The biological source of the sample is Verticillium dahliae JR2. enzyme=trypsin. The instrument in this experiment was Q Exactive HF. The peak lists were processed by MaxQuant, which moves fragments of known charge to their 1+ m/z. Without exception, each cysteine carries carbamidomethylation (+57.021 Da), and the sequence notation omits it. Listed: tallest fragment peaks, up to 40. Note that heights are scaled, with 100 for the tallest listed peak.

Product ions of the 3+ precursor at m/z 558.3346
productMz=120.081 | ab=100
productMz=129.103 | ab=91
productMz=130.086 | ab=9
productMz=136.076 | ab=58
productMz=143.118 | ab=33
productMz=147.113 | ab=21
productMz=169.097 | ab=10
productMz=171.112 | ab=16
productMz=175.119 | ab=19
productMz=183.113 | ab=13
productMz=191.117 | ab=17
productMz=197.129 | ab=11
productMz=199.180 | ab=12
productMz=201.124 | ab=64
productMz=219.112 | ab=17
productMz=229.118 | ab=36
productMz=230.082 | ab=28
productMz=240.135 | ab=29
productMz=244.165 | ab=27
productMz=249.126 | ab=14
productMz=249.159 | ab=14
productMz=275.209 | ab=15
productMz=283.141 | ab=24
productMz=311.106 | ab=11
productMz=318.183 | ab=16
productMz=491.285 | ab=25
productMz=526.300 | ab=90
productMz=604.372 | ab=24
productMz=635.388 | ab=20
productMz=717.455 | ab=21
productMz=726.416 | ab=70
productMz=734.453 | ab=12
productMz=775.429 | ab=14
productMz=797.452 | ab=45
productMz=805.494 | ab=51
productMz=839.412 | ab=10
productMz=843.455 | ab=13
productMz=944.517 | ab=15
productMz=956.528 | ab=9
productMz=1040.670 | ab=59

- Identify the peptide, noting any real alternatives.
  VEFEKPLILLSEKK
How sure: 99%

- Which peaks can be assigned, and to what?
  {"immonium F": 120.081, "y1-H2O": 129.103, "y1-NH3": 130.086, "y1": 147.113, "a2": 201.124, "b2": 229.118, "y2": 275.209, "y4": 491.285, "y5": 604.372, "b11++": 635.388, "y6": 717.455, "b7": 843.455, "b8": 956.528, "y9": 1040.670}

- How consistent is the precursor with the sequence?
  Error +0.5 ppm vs. calculated m/z 558.3343.